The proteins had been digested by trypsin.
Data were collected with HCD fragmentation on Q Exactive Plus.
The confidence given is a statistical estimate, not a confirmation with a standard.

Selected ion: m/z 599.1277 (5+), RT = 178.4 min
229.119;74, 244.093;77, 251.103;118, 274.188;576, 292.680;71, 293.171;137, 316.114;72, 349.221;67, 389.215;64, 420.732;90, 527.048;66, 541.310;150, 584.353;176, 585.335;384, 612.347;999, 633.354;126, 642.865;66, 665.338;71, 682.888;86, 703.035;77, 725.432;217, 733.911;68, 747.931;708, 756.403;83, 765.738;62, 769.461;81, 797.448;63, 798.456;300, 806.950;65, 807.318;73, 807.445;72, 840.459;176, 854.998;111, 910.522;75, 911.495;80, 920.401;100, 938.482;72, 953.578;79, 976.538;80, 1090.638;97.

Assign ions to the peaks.
y(2) +VR = 274.19, y(3) +D = 389.22, y(5) +PV = 585.34, y(5)^2+ = 293.17, y(7) +AL = 769.46, y(9) +LA = 953.58, y(10) +H = 1090.64, y(12)^2+ +GH = 642.87, y(14)^2+ +PL = 747.93, y(15)^2+ +T = 798.46, y(16)^2+ +L = 855.00, y(18)^2+ +DQ = 976.54, y(21)^3+ +DAE = 756.40, b(5) = 541.31, b(6) +A = 612.35, b(7) +L = 725.43, b(8) +D = 840.46, b(8)^2+ = 420.73, b(9) +A = 911.50, y(17)-NH3^2+ = 910.52, a(6) = 584.35, internal LD = 229.12, internal DQ = 244.09, internal DAE = 316.11

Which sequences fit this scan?
- LRDVGALDAEDQLTPLGHHLAALPVDVR, 99%